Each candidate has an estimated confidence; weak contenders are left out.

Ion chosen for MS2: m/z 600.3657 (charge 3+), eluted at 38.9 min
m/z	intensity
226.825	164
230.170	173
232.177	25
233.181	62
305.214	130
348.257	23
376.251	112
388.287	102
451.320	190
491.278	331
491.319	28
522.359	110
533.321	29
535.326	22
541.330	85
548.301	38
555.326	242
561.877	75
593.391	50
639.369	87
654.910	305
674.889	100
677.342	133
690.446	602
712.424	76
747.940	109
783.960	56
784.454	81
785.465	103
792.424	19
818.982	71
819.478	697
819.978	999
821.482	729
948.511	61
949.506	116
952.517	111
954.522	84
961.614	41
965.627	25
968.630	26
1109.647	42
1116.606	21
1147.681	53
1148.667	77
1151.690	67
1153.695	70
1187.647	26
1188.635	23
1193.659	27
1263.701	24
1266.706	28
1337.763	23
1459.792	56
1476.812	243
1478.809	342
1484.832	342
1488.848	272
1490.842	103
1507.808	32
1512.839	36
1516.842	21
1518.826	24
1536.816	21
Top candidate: (+304.21)-ADGEK(+304.21)PAAK(+304.21) (99%)
Formula: C61[13C]21H138N14[15N]6O23 | Theoretical neutral mass: 1798.0770 Da | Precursor error: -1.0 ppm | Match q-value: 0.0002 | Species: Bdellovibrio bacteriovorus | Precursor neutral mass: 1798.075 Da | Residues whose order the peaks leave open: none
Identified fragments: 690.446 is y4, 491.278 is b2, 654.910 is y7 2+, 555.326 is b5 2+, 451.320 is y1, 677.342 is b4, 305.214 is tag ion, 376.251 is b1, 522.359 is y2, 674.889 is b8 2+, 639.369 is b7 2+, 712.424 is y8 2+, 561.877 is y5 2+, 593.391 is y3, 1109.647 is b5, 548.301 is b3, 348.257 is a1

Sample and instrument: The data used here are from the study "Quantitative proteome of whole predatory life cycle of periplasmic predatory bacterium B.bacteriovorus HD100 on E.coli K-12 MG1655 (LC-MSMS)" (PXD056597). Origin (species): Bdellovibrio bacteriovorus HD100. Enzymatic digestion was performed using trypsin. The instrument was Orbitrap Fusion Lumos.